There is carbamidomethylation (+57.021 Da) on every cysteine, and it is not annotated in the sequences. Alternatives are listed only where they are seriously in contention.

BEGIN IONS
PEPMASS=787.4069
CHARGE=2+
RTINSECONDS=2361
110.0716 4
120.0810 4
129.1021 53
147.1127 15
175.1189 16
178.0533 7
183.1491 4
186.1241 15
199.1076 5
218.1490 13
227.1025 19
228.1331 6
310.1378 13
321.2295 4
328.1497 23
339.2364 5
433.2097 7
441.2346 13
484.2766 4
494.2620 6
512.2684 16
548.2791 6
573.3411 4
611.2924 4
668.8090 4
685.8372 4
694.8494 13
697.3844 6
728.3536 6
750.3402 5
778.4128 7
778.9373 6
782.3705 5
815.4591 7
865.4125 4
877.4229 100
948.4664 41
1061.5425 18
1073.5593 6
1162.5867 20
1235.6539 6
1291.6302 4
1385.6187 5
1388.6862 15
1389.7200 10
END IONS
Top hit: GKPETLAPMTPFER (very high, 99%)
Error: +1.4 ppm
Bonds covered: 8 of 13
Species: Frankia alni
Order not fixed by the main ion series: G1-K2, P8-T10, P11-E13
Peak assignments:
y1 175.1189
y4 548.2791
y7 877.4229
y8 948.4664
y9 1061.5425
y10 1162.5867
y11 1291.6302
y12 1388.6862
y12^2 694.8494
b2 186.1241
b7 697.3844
y12-H2O^2 685.8372
p-H2O^2 778.4128
internal TP 199.1076
internal PE 227.1025
internal PET-H2O 310.1378
internal PET 328.1497
internal PETL 441.2346
internal PETLA 512.2684
Imm-F 120.0810

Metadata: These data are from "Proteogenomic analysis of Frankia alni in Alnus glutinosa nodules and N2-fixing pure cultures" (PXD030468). The sample under study is from Frankia alni. Recorded for this sample: strain: ACN14a. The enzyme used for digestion was trypsin. Acquired on Q Exactive HF.